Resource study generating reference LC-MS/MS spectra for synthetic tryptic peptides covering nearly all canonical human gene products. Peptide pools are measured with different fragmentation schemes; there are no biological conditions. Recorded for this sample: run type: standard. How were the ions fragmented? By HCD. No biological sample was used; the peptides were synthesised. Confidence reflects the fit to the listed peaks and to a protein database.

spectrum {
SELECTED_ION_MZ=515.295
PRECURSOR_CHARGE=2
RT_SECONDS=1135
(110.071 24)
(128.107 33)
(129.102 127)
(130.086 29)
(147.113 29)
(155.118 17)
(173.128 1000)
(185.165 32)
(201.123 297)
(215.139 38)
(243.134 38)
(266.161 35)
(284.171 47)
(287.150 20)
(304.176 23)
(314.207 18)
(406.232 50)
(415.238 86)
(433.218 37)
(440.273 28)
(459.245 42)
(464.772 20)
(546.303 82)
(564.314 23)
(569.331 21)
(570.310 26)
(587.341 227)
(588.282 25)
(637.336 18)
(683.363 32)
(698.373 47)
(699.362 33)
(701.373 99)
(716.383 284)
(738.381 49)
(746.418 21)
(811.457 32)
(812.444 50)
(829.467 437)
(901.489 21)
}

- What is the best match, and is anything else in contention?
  {"TVIEFRHK": "99%"}

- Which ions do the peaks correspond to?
  imm. H = 110.071, y1-18 = 129.102, y1-17 = 130.086, y1 = 147.113, a2 = 173.128, b2 = 201.123, int IE-28 = 215.139, int IE = 243.134, y2-18 = 266.161, y2 = 284.171, int FR = 304.176, b3 = 314.207, y6-18^2 = 406.232, y6^2 = 415.238, int EFR = 433.218, y3 = 440.273, y7^2 = 464.772, int IEFR = 546.303, y4-18 = 569.331, y4-17 = 570.310, y4 = 587.341, y5-18 = 698.373, y5-17 = 699.362, y5 = 716.383, b6 = 746.418, y6-18 = 811.457, y6-17 = 812.444, y6 = 829.467